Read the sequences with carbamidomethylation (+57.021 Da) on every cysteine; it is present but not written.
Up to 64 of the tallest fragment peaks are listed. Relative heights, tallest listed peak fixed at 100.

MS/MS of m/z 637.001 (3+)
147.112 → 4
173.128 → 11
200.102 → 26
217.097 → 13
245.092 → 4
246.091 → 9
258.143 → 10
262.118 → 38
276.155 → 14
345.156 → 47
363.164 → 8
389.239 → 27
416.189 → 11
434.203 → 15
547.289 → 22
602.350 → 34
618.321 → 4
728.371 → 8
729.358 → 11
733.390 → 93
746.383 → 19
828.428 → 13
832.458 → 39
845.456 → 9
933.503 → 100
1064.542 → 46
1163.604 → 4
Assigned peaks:
147.112 y1
276.155 y2
389.239 y3
602.350 y5
733.390 y6
832.458 y7
933.503 y8
1064.542 y9
1163.604 y10
262.118 b2
363.164 b3
434.203 b4
547.289 b5
618.321 b6
746.383 b7
845.456 b8
258.143 y2-H2O
245.092 b2-NH3
345.156 b3-H2O
416.189 b4-H2O
728.371 b7-H2O
729.358 b7-NH3
828.428 b8-NH3
200.102 int. AQ
246.091 int. MN
Putative peptide: FNTAIAQVMTVMNVLEK
How sure: very strong
PTMs: none; Formula: C84H141N21O25S2; Monoisotopic mass: 1907.9849 Da; Intensity explained: 96%; Cleavages seen: 14 of 16; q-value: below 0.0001; Source protein: Leucine--tRNA ligase (leuS, Q88DN1); Residues: 730-746; Precursor neutral mass: 1907.981 Da

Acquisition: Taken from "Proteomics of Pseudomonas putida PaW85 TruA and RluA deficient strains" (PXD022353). The analysed material came from Pseudomonas putida KT2440. The sample: strain: PaW85 (KT2440 isogenic); material: whole cells; genotype: truA deletion; medium: M9 glucose + casamino acids; time: mid-log phase. Cleaved with trypsin. Measurements were performed with LTQ Orbitrap XL as the instrument.